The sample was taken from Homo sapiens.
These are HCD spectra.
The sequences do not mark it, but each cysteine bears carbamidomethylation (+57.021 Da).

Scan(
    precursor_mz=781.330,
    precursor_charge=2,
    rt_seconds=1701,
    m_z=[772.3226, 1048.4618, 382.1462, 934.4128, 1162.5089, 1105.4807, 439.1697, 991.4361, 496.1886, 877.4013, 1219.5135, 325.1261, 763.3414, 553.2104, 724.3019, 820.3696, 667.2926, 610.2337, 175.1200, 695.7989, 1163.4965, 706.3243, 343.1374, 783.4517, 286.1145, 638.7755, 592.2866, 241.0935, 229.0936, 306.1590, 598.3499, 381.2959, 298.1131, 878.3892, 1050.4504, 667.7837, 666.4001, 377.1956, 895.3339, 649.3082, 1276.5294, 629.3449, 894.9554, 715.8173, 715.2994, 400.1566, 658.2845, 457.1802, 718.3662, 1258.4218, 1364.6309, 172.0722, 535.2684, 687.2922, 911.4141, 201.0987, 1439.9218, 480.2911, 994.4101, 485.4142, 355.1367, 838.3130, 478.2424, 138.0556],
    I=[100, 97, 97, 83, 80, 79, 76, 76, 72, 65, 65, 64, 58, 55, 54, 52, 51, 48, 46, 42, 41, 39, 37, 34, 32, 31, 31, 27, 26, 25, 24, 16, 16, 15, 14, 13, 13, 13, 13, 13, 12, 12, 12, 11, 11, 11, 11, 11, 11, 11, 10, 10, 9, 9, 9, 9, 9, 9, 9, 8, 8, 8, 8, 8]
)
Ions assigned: 175.1200 = y1 | 306.1590 = y2 | 377.1956 = y3 | 478.2424 = y4 | 535.2684 = y5 | 592.2866 = y6 | 649.3082 = y7 | 706.3243 = y8 | 763.3414 = y9 | 820.3696 = y10 | 877.4013 = y11 | 934.4128 = y12 | 991.4361 = y13 | 1048.4618 = y14 | 1105.4807 = y15 | 1162.5089 = y16 | 1219.5135 = y17 | 1276.5294 = y18 | 638.7755 = y18^2+ | 667.2926 = y19^2+ | 695.7989 = y20^2+ | 724.3019 = y21^2+ | 172.0722 = b3 | 229.0936 = b4 | 286.1145 = b5 | 343.1374 = b6 | 400.1566 = b7 | 457.1802 = b8 | 658.2845 = y19-H2O^2+ | 687.2922 = y20-NH3^2+ | 715.2994 = y21-H2O^2+ | 325.1261 = b6-H2O | 382.1462 = b7-H2O | 439.1697 = b8-H2O | 496.1886 = b9-H2O | 553.2104 = b10-H2O | 610.2337 = b11-H2O | 838.3130 = b15-H2O | 895.3339 = b16-H2O | 201.0987 = a4 | 772.3226 = precursor-H2O^2+
Proposed sequence: GGGGGGGGGGGGGGGGGGGTAMR
How sure: high, 99%
Modifications: none
Monoisotopic mass: 1560.6448 Da
Cleavages seen: 21 of 22
Source protein: Calpain small subunit 1 (CAPNS1, P04632)
Protein positions: 38-60
Species: Homo sapiens